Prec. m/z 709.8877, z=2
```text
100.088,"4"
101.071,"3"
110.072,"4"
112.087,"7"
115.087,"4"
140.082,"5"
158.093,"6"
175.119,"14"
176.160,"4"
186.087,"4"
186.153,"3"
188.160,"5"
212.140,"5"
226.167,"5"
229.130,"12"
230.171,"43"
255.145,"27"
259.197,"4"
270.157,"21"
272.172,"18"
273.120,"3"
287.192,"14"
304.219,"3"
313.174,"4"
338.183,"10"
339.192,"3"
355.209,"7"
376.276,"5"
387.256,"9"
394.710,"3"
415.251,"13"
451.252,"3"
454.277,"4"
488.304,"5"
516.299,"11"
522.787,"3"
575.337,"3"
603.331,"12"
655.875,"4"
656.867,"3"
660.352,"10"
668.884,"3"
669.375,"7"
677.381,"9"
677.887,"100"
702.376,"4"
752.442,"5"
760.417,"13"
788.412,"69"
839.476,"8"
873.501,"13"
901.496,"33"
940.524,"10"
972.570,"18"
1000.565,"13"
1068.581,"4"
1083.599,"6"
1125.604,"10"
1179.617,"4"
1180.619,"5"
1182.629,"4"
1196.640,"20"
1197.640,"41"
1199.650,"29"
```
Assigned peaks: y1 175.119, y2 272.172, b1 287.192, b2 415.251, b3 516.299, b4 603.331, b5 660.352, b6 788.412, b7 901.496, b8 1000.565, y1-NH3 158.093, y2-NH3 255.145, y3-CH4SO 355.209, y4-CH4SO 454.277, y7-CH4SO 752.442, y8-CH4SO 839.476, y9-CH4SO 940.524, y10-CH4SO 1068.581, b9-CH4SO 1083.599, a1 259.197, a2 387.256, a3 488.304, a4 575.337, a6 760.417, a7 873.501, a8 972.570, prec-CH4SO 2+ 677.887, int. SGQ 273.120, Imm-Q 101.071, Imm-R-NH3 112.087, tag ion 230.171
Potential peptides:
1. (+229.16)-GQTSGQIVM(+15.99)PR | very strong
Theoretical neutral mass: 1417.7550 Da; Error: +4.1 ppm; Matched intensity: 67%; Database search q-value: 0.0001; Source protein: Inosine triphosphate pyrophosphatase (Itpa, Q9D892); Location: 134-144; Organism: Mus musculus; Observed mass: 1417.761 Da; Order taken from the database: none

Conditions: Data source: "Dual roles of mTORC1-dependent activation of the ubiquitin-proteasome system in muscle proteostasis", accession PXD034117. Material from Mus musculus was analysed. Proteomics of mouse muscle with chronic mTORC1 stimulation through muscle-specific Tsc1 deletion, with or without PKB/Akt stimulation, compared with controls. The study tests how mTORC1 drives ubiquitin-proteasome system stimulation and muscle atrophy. Recorded for this sample: material: skeletal muscle. The peptides come from proteins digested with trypsin. Spectra were acquired on Q Exactive HF.